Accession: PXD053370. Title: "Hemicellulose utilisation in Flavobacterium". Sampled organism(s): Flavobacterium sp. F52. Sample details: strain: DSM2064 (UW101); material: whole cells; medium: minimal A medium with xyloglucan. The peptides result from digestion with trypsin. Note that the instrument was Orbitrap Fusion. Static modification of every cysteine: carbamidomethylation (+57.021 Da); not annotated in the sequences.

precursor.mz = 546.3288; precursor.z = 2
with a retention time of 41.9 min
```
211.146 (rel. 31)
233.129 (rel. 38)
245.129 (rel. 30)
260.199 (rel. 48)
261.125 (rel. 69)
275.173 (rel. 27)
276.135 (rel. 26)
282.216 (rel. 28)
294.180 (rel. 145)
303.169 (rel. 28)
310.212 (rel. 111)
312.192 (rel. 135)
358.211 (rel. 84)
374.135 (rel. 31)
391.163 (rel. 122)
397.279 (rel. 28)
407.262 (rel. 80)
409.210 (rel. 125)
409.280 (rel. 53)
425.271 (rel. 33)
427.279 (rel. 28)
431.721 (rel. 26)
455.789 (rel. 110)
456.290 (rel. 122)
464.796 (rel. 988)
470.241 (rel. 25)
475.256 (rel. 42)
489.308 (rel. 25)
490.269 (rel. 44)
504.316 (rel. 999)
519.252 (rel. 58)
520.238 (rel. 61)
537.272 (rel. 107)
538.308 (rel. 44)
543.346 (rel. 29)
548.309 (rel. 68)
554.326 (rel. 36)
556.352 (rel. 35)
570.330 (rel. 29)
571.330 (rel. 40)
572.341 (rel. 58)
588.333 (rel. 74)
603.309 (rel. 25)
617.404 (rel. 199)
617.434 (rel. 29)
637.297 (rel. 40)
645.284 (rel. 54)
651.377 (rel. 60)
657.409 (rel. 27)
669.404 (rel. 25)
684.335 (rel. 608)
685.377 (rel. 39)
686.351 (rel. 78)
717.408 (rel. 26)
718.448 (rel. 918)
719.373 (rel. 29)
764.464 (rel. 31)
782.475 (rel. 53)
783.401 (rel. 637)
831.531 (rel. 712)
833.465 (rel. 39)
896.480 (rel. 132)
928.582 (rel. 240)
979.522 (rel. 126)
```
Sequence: YPITIPFIK, probability 0.50; alternatively YPLTIPFIK, probability 0.50
I/L variants: identical fragment masses.
Peak annotations, assuming the first:
ion	m/z
y2 +IK	260.20
y3 +F	407.26
y4 +P	504.32
y5 +I	617.40
y6 +T	718.45
y7 +I	831.53
y8 +P	928.58
y8^2	464.80
b2 +YP	261.13
b4 +IT	475.26
b5 +I	588.33
y8-H2O^2	455.79
y8-NH3^2	456.29
b5-H2O	570.33
a2	233.13
int(PI)	211.15
int(PF)	245.13
int(PIT-H2O)	294.18
int(PIT)	312.19
int(IPF)	358.21
int(PITI)	425.27